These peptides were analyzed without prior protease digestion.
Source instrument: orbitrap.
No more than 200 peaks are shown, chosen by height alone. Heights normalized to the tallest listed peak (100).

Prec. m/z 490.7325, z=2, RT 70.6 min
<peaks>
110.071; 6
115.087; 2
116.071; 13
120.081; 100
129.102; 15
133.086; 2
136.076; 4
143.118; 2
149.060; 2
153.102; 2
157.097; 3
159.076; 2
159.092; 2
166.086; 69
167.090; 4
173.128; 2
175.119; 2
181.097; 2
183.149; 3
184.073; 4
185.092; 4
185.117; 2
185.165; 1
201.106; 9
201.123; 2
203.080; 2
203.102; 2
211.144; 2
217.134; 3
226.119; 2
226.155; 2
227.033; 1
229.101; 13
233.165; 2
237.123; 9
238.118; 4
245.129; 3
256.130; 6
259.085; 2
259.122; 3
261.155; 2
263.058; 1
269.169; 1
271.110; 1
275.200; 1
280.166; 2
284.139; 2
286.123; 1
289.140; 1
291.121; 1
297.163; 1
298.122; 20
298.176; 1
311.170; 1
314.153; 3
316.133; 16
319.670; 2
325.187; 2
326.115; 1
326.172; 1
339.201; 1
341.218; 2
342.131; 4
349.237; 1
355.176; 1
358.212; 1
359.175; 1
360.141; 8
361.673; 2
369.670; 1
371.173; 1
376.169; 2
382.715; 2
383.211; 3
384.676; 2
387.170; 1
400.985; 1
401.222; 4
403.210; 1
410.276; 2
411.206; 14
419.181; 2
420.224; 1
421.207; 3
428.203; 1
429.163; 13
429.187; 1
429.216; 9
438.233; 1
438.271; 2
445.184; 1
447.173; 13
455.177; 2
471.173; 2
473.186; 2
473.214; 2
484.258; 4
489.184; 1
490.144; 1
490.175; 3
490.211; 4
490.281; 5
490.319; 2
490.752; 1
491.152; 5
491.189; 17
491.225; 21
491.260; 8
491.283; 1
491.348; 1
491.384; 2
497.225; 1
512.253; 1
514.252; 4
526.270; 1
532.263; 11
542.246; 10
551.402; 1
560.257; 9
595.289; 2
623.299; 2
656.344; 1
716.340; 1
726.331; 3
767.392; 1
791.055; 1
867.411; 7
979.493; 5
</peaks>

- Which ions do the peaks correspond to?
  166.086 → y1 +F
237.123 → y2 +A
421.207 → y4 +PS
229.101 → b2 +MP
360.141 → b3 +M
447.173 → b4 +S
560.257 → b5 +L
342.131 → b3-H2O
429.163 → b4-H2O
542.246 → b5-H2O
726.331 → b7-H2O
201.106 → a2
419.181 → a4
532.263 → a5
157.097 → internal-PS-CO
159.076 → internal-SA
173.128 → internal-SL-CO
183.149 → internal-LP-CO
185.092 → internal-PS
201.123 → internal-SL
211.144 → internal-LP
238.118 → internal-PSA-H2O
256.130 → internal-PSA
280.166 → internal-SLP-H2O
298.122 → internal-PMS-H2O
298.176 → internal-SLP
316.133 → internal-PMS
429.216 → internal-PMSL
526.270 → internal-PMSLP
120.081 → immonium F
167.090 → y1 isotope

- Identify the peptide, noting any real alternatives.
  MPMSLPSAF
P(correct): 0.99
Other possibilities: none in contention

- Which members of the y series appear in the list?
  y1, y2 and y4.

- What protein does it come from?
  Neuron navigator 1 (NAV1, Q8NEY1), residues 890 to 898.